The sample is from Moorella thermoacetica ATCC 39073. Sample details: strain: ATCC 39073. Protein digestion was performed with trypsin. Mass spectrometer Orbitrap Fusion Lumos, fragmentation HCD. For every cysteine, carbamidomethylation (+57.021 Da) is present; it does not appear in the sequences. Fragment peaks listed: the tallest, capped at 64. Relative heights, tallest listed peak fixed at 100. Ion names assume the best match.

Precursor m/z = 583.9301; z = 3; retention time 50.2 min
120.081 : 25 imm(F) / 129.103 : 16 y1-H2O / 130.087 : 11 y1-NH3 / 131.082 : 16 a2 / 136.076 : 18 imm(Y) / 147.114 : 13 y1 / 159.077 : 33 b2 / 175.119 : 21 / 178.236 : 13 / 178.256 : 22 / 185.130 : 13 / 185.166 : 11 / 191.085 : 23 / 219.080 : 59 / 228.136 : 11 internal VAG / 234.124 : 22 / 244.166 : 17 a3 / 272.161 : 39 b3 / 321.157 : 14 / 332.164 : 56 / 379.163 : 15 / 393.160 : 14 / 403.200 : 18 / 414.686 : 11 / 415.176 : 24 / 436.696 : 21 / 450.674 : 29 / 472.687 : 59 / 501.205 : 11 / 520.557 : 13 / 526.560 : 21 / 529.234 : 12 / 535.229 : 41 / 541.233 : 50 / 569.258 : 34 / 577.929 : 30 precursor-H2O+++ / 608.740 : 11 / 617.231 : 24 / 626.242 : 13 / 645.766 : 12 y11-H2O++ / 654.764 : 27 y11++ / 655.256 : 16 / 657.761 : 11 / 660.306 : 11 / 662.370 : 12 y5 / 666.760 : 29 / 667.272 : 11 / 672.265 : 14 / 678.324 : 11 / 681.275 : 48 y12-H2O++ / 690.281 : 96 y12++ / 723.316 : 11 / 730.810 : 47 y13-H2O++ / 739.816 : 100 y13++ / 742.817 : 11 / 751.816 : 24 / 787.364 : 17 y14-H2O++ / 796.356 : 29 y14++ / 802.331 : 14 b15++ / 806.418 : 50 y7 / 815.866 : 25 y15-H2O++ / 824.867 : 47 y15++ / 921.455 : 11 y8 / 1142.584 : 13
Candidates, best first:
- TGLVAGYEDGSFRPDK, carrying a calcium ion in place of two protons (+37.947 Da) at an undetermined site (probable)
Neutral mass: 1748.768 Da